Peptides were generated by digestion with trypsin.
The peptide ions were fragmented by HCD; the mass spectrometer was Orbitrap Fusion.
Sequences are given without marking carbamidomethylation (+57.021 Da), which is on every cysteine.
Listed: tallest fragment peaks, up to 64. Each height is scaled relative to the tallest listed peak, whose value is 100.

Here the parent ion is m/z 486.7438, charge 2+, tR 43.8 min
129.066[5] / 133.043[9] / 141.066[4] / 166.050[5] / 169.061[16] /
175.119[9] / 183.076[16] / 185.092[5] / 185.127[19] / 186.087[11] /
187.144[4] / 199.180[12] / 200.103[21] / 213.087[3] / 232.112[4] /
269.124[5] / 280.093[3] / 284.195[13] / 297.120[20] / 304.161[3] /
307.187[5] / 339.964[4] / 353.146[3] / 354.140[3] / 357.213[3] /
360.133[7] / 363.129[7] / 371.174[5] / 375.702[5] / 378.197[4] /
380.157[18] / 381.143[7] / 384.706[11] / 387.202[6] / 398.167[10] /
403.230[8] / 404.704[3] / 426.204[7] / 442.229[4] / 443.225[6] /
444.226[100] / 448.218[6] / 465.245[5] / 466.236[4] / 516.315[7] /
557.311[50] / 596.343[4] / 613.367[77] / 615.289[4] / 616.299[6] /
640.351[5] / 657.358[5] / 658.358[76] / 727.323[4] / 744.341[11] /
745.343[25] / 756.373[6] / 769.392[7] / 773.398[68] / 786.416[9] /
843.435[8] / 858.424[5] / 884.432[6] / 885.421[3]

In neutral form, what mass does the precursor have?
M = (m/z − 1.00728) × 2 = 971.473 Da.

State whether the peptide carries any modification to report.
Yes, record a heavy SILAC label on R8.

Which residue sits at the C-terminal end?
R (arginine).

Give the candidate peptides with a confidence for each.
EGQTICVR(+10.01)
Reliability: 0.99

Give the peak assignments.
{"immonium C(cam)": 133.043, "b2-H2O": 169.061, "y1": 185.127, "internal-GQ": 186.087, "y2": 284.195, "b3-H2O": 297.120, "y6-H2O++": 384.706, "b4-H2O": 398.167, "y3": 444.226, "y4": 557.311, "y5-H2O": 640.351, "y5": 658.358, "y6-NH3": 769.392, "y6": 786.416, "y7": 843.435}